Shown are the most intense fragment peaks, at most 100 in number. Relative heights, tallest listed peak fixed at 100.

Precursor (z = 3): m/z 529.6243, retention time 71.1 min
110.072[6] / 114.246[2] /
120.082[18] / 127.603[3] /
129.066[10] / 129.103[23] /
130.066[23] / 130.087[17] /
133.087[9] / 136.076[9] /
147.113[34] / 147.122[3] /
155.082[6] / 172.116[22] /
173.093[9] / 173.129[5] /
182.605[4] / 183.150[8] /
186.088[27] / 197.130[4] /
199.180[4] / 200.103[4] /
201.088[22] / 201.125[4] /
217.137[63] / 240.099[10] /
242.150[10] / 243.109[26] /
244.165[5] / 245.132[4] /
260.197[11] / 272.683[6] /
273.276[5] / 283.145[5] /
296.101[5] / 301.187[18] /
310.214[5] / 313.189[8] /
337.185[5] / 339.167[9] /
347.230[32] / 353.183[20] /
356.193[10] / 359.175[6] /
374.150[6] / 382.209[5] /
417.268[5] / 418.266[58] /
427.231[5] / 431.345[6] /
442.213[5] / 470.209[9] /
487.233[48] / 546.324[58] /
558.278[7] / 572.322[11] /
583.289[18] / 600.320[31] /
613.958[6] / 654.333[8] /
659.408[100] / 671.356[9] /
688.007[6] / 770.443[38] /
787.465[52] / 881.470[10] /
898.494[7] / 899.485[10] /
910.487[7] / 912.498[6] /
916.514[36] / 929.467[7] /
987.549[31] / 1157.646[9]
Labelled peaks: y1 +K = 147.113; y2 +L = 260.197; y3 +S = 347.230; y4 +A = 418.266; y5 +Q = 546.324; y6 +L = 659.408; y7 +Q = 787.465; y8 +E = 916.514; y9 +A = 987.549; y11 +GL = 1157.646; b2 +MI = 245.132; b3 +N = 359.175; b5 +AG = 487.233; b6 +L = 600.320; b7 +A = 671.356; y1-H2O = 129.103; y1-NH3 = 130.087; y4-NH3^2+ = 201.125; y7-NH3 = 770.443; y8-H2O = 898.494; y8-NH3 = 899.485; b5-NH3 = 470.209; b6-NH3 = 583.289; b7-NH3 = 654.333; a2 = 217.137; a6 = 572.322; AG internal = 129.066; AE-CO internal = 173.093; NA internal = 186.088; QA internal = 200.103; AE internal = 201.088; QL internal = 242.150; NAG internal = 243.109; LQA internal = 313.189; INAG internal = 356.193
Top hit: MINAGLAEQLQASLK [99%]
Mods: none
Theoretical neutral mass: 1585.8498 Da
Matched intensity: 74%
Protein's organism: Homo sapiens
Neutral mass: 1585.851 Da

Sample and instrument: This sample is of Homo sapiens origin. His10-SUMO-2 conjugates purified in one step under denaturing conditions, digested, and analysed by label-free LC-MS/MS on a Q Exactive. Conditions of this sample: strain: U2OS; treatment: hydroxyurea; time: 2 h; extract: His10-SUMO-2 conjugate purification (denaturing). Proteolysis: trypsin. Note that fragmentation was by HCD.